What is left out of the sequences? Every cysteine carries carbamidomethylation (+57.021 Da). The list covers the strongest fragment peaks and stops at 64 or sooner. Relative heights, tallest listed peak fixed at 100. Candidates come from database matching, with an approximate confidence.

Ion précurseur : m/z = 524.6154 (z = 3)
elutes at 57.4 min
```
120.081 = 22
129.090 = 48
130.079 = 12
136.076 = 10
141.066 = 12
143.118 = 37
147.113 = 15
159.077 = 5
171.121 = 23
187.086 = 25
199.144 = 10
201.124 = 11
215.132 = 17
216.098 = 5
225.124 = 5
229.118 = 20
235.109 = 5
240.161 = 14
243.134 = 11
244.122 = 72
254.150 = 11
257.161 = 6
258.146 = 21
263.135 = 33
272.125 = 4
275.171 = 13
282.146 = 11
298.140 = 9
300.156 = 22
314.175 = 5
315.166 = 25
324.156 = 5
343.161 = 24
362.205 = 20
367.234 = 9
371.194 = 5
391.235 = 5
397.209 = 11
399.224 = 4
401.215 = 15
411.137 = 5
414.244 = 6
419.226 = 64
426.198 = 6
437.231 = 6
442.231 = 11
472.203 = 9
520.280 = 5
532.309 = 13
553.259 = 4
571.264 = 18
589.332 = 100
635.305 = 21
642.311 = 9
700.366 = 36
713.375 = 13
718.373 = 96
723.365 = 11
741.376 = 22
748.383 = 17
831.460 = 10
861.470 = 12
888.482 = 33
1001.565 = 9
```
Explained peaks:
* 589.332 = y6
* 718.373 = y7
* 419.226 = y4
* 700.366 = y7-H2O
* 888.482 = y9
* 315.166 = a4
* 343.161 = b4
* 741.376 = b8
* 258.146 = y2-NH3
* 362.205 = y3
* 229.118 = internal-VE
* 401.215 = y4-H2O
* 147.113 = y1
* 532.309 = y5
* 275.171 = y2
* 201.124 = internal-VE-CO
* 442.231 = b5
* 723.365 = b8-H2O
* 243.134 = internal-EL
* 199.144 = internal-VV
* 831.460 = y8
* 1001.565 = y10
* 257.161 = y2-H2O
* 371.194 = internal-GDVV
* 225.124 = internal-EL-H2O
* 216.098 = a3
* 272.125 = internal-GDV
* 553.259 = b6-H2O
* 399.224 = internal-VELG
Best match: AGDVVELGIEGLGSQK [0.99]
PTMs: none | Calculated monoisotopic mass: 1570.8203 Da | Precursor mass error: +2.6 ppm | Explained intensity: 53% | Bond coverage: 12 of 15 | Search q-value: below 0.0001 | Organism: Brucella abortus
Apparently also in the isolation window: ADLLDEFPK (2+, m/z 524.27): b3 300.156, y3 391.235, y4 520.280, y5 635.305, y7 861.470

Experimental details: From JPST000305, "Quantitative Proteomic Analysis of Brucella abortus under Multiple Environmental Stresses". The biological source of the sample is Brucella abortus. The sample: strain: 104-M; material: cells. Digest: trypsin. MS/MS acquired on Q Exactive.